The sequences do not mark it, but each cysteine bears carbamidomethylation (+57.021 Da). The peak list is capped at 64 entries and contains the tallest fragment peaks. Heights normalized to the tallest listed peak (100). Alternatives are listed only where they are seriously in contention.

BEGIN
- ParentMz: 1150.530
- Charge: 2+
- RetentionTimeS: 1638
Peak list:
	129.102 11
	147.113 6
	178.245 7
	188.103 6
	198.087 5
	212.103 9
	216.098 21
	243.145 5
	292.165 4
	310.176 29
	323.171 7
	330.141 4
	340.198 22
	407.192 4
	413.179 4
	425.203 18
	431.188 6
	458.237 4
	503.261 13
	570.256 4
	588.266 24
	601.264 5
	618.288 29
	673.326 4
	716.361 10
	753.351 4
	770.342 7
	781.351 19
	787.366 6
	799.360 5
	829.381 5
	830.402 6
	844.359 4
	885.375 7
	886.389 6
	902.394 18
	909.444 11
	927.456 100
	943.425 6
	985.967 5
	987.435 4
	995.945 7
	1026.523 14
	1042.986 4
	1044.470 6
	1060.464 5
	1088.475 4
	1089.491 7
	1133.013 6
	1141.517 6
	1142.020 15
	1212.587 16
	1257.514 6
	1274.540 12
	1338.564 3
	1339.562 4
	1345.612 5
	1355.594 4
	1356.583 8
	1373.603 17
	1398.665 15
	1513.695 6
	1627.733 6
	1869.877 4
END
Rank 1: NTNTGGKNDWGEVPNKYDYK
Est. probability: 0.99
Elemental formula: C100H146N28O35 | Calculated monoisotopic mass: 2299.0505 Da | Matched intensity: 87% | Bond coverage: 15 of 19 | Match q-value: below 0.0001 | Order taken from the database: N1-T2, G5-K7, G11-E12
Peak identities: 129.102 is y1-18, 147.113 is y1, 188.103 is a2, 198.087 is b2-18, 212.103 is internal-PN, 216.098 is b2, 243.145 is internal-KN, 292.165 is y2-18, 310.176 is y2, 330.141 is b3, 340.198 is internal-PNK, 407.192 is y3-18, 413.179 is b4-18, 425.203 is y3, 431.188 is b4, 503.261 is internal-PNKY, 570.256 is y4-18, 588.266 is y4, 618.288 is internal-PNKYD, 673.326 is b7, 716.361 is y5, 770.342 is b8-17, 781.351 is internal-PNKYDY, 787.366 is b8, 830.402 is y6, 885.375 is b9-17, 902.394 is b9, 909.444 is y7-18, 927.456 is y7, 985.967 is y17^2, 987.435 is b18-17^2, 995.945 is b18^2, 1026.523 is y8, 1042.986 is y18^2, 1088.475 is b10, 1141.517 is p-18^2, 1142.020 is p-17^2, 1212.587 is y10, 1257.514 is b12-17, 1274.540 is b12, 1345.612 is a13, 1355.594 is b13-18, 1356.583 is b13-17, 1373.603 is b13, 1398.665 is y11, 1513.695 is y12, 1627.733 is y13, 1869.877 is y16

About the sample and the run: Source species: Prevotella intermedia ATCC 25611 = DSM 20706. Experimental condition: strain: ATCC 25611. Cleavage enzyme: trypsin. MS instrument: Orbitrap Fusion Lumos.